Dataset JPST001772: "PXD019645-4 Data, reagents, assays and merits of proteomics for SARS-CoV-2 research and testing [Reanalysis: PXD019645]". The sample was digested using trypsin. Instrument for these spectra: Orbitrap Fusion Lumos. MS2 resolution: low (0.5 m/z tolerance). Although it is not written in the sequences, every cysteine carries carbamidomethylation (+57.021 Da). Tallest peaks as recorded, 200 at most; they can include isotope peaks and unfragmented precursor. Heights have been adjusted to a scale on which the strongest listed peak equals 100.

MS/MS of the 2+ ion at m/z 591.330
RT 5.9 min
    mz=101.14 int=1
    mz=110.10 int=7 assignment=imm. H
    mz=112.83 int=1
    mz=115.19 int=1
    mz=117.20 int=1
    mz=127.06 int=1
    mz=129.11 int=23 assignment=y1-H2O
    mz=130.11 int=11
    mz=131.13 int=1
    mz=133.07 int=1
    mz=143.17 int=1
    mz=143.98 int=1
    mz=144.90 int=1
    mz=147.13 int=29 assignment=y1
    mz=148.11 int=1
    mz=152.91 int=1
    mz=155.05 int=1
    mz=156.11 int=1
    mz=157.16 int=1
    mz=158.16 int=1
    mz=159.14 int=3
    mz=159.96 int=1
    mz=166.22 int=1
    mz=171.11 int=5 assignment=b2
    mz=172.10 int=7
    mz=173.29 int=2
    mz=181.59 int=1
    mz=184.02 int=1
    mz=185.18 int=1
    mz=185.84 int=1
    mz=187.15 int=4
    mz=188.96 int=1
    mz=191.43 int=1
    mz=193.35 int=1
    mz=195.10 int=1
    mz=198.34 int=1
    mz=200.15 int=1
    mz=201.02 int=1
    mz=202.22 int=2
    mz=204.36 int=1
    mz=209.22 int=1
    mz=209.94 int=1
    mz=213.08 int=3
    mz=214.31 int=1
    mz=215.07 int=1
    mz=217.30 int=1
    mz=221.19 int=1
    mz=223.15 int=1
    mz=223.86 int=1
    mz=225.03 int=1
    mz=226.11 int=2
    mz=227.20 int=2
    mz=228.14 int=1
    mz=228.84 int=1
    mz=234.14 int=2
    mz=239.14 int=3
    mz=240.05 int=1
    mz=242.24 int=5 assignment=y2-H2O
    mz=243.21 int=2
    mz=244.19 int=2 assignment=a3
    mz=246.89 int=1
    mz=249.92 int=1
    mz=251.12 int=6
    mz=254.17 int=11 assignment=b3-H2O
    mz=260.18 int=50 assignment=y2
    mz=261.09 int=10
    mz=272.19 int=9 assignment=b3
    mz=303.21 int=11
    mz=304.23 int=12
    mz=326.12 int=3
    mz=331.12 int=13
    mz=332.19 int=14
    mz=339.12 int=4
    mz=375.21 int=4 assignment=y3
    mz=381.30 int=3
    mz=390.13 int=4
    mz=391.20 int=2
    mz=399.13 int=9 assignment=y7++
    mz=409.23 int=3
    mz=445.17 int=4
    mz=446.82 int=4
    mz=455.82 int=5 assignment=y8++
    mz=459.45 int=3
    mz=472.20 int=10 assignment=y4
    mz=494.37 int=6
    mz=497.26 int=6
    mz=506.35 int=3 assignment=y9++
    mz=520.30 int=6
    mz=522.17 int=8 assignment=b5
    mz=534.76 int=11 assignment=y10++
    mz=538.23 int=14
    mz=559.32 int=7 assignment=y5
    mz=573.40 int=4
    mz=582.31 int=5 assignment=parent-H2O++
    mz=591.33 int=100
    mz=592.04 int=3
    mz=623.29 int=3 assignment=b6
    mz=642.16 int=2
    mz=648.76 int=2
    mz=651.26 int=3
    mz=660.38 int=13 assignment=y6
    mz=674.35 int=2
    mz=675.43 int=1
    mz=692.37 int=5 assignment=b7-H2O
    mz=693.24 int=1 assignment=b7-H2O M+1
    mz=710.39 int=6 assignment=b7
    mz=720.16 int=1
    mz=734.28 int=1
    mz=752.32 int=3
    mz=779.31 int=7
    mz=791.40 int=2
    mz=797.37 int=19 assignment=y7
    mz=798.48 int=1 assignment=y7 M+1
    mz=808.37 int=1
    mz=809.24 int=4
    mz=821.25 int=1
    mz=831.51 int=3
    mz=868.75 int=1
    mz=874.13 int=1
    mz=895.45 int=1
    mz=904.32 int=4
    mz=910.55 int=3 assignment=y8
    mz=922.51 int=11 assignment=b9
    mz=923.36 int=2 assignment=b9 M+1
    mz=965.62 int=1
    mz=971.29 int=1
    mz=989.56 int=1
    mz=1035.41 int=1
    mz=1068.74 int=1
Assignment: IGTLHTSPDLK (0.99)
Share of listed intensity explained: 44%; Backbone bonds with an ion: 10 of 10; Observed mass: 1180.645 Da